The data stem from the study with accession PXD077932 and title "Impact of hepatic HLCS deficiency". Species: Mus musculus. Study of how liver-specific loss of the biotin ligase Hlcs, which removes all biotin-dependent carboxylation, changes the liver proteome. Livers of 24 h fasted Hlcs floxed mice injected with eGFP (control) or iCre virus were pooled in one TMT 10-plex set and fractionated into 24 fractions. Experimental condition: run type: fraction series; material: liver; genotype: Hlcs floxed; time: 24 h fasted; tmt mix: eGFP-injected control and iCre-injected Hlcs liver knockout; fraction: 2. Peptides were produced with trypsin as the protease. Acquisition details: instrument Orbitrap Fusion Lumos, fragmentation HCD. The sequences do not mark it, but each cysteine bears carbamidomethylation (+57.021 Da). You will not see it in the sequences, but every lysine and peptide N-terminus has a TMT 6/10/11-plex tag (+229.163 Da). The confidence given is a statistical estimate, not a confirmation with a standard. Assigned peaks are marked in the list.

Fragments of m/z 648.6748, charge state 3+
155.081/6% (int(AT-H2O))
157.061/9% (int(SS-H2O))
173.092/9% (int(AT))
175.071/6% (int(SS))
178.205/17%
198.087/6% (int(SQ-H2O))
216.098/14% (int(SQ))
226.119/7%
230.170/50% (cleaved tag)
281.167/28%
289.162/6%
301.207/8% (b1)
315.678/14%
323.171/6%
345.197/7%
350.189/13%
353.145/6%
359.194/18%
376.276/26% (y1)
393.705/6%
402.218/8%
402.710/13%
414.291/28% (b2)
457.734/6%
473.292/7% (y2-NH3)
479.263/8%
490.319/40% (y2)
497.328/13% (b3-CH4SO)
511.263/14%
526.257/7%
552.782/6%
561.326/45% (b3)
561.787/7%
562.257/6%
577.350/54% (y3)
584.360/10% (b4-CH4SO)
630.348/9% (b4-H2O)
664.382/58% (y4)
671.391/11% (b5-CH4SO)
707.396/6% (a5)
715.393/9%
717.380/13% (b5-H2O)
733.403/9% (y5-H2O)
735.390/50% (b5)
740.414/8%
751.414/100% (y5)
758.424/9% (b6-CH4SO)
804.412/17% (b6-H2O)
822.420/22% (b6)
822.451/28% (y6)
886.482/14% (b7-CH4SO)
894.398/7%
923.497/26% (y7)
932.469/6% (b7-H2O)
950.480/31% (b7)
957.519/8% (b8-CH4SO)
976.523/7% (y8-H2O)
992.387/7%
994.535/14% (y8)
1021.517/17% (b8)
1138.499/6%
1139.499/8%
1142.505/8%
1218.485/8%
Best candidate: ALM(+15.99)SSSQATASSSNK
Assignment confidence: 99%
Modifications: oxidation on M3 | Share of listed intensity explained: 75% | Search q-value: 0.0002 | Protein: Proteasome adapter and scaffold protein ECM29 (Ecpas, Q6PDI5) | Position in protein: 627-641 | Precursor neutral mass: 1943.003 Da | Residues the ladder does not order: none